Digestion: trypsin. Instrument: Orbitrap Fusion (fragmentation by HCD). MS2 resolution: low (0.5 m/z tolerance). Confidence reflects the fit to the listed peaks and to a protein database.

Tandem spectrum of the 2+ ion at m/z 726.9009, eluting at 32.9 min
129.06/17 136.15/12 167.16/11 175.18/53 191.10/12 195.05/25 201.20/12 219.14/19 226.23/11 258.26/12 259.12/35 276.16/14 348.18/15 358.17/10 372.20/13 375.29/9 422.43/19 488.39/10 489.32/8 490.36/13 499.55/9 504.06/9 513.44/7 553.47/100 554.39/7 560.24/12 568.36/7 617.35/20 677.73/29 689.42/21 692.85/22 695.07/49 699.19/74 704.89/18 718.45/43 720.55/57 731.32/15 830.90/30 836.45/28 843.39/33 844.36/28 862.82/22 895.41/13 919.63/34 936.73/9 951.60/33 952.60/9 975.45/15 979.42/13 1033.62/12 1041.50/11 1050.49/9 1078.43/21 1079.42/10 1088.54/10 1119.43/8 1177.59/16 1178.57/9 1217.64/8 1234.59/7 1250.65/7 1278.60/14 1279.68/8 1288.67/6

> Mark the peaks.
{"136.15": "Imm-Y", "175.18": "y1", "191.10": "a2", "219.14": "b2", "259.12": "y2-NH3", "276.16": "y2", "348.18": "b3", "358.17": "y3-NH3", "375.29": "y3", "490.36": "b8++", "553.47": "y9++", "617.35": "b5", "836.45": "y7", "979.42": "b8", "1078.43": "b9", "1079.42": "b9 iso1", "1177.59": "b10", "1178.57": "b10 iso1", "1217.64": "y10-NH3", "1234.59": "y10", "1250.65": "a11", "1278.60": "b11", "1279.68": "b11 iso1", "1288.67": "y11-NH3"}

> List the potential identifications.
FAELRAQYVVTR
Certainty: 0.99

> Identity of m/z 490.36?
The signal at m/z 490.36 corresponds to b8++, namely the first 8 residues (FAELRAQY), charge 2+.

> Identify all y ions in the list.
y1, y2, y3, y7, y9 and y10.